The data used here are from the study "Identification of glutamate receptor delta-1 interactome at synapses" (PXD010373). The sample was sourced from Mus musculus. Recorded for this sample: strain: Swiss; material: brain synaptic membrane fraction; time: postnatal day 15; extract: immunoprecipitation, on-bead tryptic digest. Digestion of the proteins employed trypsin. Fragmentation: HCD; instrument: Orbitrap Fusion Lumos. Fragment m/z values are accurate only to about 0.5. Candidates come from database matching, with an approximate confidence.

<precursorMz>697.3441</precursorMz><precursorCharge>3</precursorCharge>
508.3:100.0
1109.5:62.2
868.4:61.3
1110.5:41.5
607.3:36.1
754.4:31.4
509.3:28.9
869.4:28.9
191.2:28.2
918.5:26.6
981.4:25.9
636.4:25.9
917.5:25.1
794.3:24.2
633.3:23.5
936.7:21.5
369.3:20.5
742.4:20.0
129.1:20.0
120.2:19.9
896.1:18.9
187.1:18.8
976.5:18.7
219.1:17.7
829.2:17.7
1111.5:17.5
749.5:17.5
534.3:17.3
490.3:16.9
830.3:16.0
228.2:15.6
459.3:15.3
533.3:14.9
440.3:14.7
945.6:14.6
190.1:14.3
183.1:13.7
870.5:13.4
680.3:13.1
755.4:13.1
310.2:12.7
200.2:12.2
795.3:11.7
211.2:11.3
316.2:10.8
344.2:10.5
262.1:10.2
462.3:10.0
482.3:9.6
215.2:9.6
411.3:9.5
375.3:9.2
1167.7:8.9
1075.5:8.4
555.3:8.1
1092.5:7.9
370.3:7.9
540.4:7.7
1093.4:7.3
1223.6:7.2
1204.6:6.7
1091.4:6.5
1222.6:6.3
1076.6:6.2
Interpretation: KAFADFNEGEINFVPTYK
Match confidence: 99%
Modified residues: none | Monoisotopic mass: 2089.0157 Da | Precursor mass error: -2.5 ppm | Matched intensity: 54% | Protein match: Inositol polyphosphate 5-phosphatase OCRL (Ocrl, Q6NVF0) | Protein's organism: Mus musculus | Observed mass: 2089.010 Da
Matched peaks:
  310.2 y(2)
  411.3 y(3)
  508.3 y(4)
  607.3 y(5)
  754.4 y(6)
  868.4 y(7)
  1167.7 y(10)
  200.2 b(2)
  533.3 b(5)
  680.3 b(6)
  794.3 b(7)
  462.3 b(8)++
  1109.5 b(10)
  555.3 b(10)++
  1222.6 b(11)
  742.4 b(13)++
  129.1 y(1)-H2O
  183.1 b(2)-NH3
  1091.4 b(10)-H2O
  1204.6 b(11)-H2O
  981.4 y(8) or y(17)++
  120.2 immonium F
  509.3 y(4) M+1
  755.4 y(6) M+1
  795.3 b(7) M+1
  869.4 y(7) M+1
  1110.5 b(10) M+1